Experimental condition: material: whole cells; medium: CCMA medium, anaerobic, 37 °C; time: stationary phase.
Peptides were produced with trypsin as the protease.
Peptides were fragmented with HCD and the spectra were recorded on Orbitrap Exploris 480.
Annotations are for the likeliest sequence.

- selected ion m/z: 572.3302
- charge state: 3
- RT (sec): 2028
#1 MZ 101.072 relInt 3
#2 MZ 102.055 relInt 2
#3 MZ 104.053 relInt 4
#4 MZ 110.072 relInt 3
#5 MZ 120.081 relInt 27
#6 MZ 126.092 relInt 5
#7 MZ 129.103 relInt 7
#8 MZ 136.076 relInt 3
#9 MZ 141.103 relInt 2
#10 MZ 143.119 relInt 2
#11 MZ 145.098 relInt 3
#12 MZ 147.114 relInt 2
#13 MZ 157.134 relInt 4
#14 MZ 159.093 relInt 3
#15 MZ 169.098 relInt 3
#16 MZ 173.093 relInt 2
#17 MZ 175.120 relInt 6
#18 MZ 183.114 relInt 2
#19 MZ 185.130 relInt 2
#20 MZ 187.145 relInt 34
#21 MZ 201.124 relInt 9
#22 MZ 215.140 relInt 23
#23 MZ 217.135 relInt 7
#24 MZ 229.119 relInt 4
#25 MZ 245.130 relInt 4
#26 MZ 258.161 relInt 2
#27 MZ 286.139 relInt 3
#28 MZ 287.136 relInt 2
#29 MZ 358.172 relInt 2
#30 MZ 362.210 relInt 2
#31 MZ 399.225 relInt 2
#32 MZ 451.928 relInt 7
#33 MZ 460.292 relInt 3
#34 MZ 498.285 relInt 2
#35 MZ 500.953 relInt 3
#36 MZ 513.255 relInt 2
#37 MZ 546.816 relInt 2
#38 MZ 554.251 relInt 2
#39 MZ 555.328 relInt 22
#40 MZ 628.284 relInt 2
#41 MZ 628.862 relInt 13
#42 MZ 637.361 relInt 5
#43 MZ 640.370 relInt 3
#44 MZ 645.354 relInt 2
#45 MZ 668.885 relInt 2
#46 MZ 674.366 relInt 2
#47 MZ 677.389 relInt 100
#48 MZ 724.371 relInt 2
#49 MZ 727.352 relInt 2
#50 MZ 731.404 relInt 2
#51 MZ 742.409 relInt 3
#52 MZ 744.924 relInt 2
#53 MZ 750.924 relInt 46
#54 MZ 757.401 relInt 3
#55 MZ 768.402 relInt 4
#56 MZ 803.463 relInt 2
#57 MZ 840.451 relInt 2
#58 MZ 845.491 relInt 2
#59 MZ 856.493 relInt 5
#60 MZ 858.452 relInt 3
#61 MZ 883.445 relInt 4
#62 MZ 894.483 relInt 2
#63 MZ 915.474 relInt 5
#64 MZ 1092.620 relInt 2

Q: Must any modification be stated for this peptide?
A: Negative.

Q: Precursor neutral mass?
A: The calculation (m/z − 1.00728) × 3 returns 1713.969 Da.

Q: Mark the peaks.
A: 175.120: y1 +R, 460.292: y4 +TLA, 856.493: y8, 555.328: y10^2+ +PR, 628.862: y11^2+ +F, 677.389: y12^2+ +P, 451.928: y12^3+, 750.924: y13^2+ +F, 500.953: y13^3+, 215.140: b2 +TL, 362.210: b3 +F, 742.409: y7-NH3, 498.285: y9-NH3^2+, 1092.620: y10-NH3, 546.816: y10-NH3^2+, 187.145: a2, 141.103: internal PA-CO, 157.134: internal LA-CO, 169.098: internal PA, 185.130: internal LA, 201.124: internal VE-CO, 217.135: internal FP-CO, 229.119: internal VE, 245.130: internal FP, 102.055: E immonium, 120.081: F immonium

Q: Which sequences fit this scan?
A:
1. TLFPFPRPAVETLAR, 99%